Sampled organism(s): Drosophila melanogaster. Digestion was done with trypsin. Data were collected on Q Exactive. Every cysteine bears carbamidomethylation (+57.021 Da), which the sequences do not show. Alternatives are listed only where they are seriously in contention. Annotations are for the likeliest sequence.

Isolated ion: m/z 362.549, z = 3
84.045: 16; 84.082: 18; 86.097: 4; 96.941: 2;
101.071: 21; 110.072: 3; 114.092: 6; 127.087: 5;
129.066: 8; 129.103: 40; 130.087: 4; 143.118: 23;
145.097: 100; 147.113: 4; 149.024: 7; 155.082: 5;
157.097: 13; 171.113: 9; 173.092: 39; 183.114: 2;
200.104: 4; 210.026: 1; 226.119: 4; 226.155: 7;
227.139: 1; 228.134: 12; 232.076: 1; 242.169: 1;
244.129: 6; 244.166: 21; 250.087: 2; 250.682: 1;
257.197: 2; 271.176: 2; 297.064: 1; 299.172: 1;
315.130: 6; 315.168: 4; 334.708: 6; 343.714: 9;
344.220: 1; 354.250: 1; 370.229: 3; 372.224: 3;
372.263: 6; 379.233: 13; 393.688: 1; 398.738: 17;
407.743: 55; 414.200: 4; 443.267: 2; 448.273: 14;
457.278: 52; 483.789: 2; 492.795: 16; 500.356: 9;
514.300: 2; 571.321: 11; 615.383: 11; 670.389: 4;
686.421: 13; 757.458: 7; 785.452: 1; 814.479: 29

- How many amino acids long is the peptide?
  11 residues in total.

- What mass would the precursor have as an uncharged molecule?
  1084.625 Da, where the mass equals 3 times (m/z − 1.00728).

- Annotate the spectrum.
  147.113 (y1 +K); 244.166 (y2 +P); 372.263 (y3 +K); 500.356 (y4 +K); 250.682 (y4++); 615.383 (y5 +D); 686.421 (y6 +A); 343.714 (y6++); 757.458 (y7 +A); 379.233 (y7++); 814.479 (y8 +G); 407.743 (y8++); 457.278 (y9++ +V); 492.795 (y10++ +A); 173.092 (b2 +TA); 129.103 (y1-H2O); 130.087 (y1-NH3); 226.155 (y2-H2O); 227.139 (y2-NH3); 354.250 (y3-H2O); 242.169 (y4-NH3++); 334.708 (y6-H2O++); 370.229 (y7-H2O++); 398.738 (y8-H2O++); 448.273 (y9-H2O++); 483.789 (y10-H2O++); 155.082 (b2-H2O); 145.097 (a2); 101.071 (int GA-CO); 129.066 (int GA); 143.118 (int AV-CO); 157.097 (int VG); 171.113 (int AV); 200.104 (int GAA); 228.134 (int AVG); 244.129 (int DK); 257.197 (int KK); 299.172 (int AVGA); 315.130 (int GAAD); 315.168 (int ADK); 372.224 (int DKK); 84.082 (immonium K-NH3)

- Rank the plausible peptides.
  #1 TAVGAADKKPK 0.99

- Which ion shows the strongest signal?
  The peak at m/z 145.097 comes from a2, that is, the first 2 residues (TA), charge 1+, minus CO.

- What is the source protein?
  Histone H1 (His1, P02255), residues 157 to 167; the same sequence is also encoded elsewhere (other genes: 5).

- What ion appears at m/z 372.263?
  The signal at m/z 372.263 is annotated y3: the last 3 residues (KPK), charge 1+.

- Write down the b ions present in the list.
  b2.